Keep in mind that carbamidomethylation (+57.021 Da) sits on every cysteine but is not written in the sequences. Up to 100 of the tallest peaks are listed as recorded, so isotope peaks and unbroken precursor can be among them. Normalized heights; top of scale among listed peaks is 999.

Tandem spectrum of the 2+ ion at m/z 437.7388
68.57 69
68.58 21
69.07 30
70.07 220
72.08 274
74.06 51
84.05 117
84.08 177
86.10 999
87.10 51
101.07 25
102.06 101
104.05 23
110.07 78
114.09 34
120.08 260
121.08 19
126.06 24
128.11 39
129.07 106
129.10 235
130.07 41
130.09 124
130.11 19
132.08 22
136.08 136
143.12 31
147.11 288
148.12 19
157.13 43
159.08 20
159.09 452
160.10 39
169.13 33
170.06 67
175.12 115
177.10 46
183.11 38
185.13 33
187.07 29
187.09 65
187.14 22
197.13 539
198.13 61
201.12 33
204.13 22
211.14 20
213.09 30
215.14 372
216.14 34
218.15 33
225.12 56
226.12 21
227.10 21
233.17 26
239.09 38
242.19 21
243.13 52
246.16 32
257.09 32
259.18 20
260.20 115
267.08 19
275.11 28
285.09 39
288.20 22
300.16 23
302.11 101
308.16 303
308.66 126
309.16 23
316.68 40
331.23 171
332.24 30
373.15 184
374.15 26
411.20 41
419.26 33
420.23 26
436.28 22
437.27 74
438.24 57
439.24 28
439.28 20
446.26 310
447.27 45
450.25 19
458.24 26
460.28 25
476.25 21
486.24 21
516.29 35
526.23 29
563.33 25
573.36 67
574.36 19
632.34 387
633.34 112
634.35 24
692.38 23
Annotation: 147.11 [y1 +K], 260.20 [y2 +L], 331.23 [y3 +A], 446.26 [y4 +D], 632.34 [y5 +W], 316.68 [y5++], 243.13 [b2 +EI], 129.10 [y1-H2O], 130.09 [y1-NH3], 242.19 [y2-H2O], 308.16 [y5-NH3++], 225.12 [b2-H2O], 411.20 [b3-H2O], 526.23 [b4-H2O], 102.06 [a1], 215.14 [a2], 157.13 [int AL-CO], 159.08 [int DA-CO], 185.13 [int AL], 187.07 [int DA], 300.16 [int DAL], 302.11 [int WD], 373.15 [int WDA], 486.24 [int IWDA], 84.05 [imm. E-H2O], 84.08 [imm. K-NH3], 86.10 [imm. L/I], 159.09 [imm. W], 87.10 [imm. L/I 13C], 130.11 [y1-H2O 13C], 148.12 [y1 13C], 160.10 [imm. W 13C], 216.14 [a2 13C], 308.66 [y5-NH3++ 13C], 309.16 [y5-NH3++ 13C2], 332.24 [y3 13C], 374.15 [int WDA 13C], 447.27 [y4 13C], 633.34 [y5 13C], 634.35 [y5 13C2]
Suggested sequence: EIWDALK
How sure: confident, 99%
PTMs: none | Theoretical neutral mass: 873.4596 Da | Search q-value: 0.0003 | Order not fixed by the main ion series: E1-I2

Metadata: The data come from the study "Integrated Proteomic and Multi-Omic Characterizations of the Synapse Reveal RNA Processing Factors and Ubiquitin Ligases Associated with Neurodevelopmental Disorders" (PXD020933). The study's record names Homo sapiens and Mus musculus. Experimental condition: strain: hiPSC-derived induced neurons; material: induced neurons; time: 3 weeks; extract: postsynaptic density fraction. Digestion enzyme: trypsin. Instrument: Q Exactive; fragmentation: HCD.